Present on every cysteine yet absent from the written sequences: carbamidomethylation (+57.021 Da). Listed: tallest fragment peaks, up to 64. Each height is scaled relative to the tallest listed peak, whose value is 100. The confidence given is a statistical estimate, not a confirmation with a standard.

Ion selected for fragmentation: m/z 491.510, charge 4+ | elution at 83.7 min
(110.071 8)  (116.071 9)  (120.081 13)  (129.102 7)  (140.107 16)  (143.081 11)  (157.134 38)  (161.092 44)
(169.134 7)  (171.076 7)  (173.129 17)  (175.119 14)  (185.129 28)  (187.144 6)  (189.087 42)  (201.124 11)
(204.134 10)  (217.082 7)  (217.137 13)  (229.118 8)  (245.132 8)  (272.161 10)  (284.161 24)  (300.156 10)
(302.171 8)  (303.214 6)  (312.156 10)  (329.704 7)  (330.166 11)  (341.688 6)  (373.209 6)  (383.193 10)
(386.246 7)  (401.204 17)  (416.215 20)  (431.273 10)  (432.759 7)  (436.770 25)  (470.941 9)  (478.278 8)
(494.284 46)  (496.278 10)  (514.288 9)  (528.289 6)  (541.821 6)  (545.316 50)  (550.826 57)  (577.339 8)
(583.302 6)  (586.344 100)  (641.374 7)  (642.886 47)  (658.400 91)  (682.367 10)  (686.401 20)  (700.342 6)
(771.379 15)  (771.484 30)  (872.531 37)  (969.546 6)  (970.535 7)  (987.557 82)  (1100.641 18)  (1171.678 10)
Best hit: VK(+56.03)GHFGPINSVAFHPDGK
P(correct): 40%
Other possibilities: none close
Fragment assignments:
110.07,imm. H
120.08,imm. F
129.10,y1-H2O
204.13,y2
341.69,b6^2
416.22,y4
478.28,b4
682.37,b6
700.34,y6
771.38,y7

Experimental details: The study's record names Escherichia coli and Homo sapiens. The sample: strain: A549; material: cells; treatment: 4% formaldehyde fixation; dose: 1 mM labeling reagent; time: 30 min labeling; medium: Ham's F-12K with 10% FBS. Proteins were subjected to digestion with trypsin. Acquired on Orbitrap Eclipse with HCD.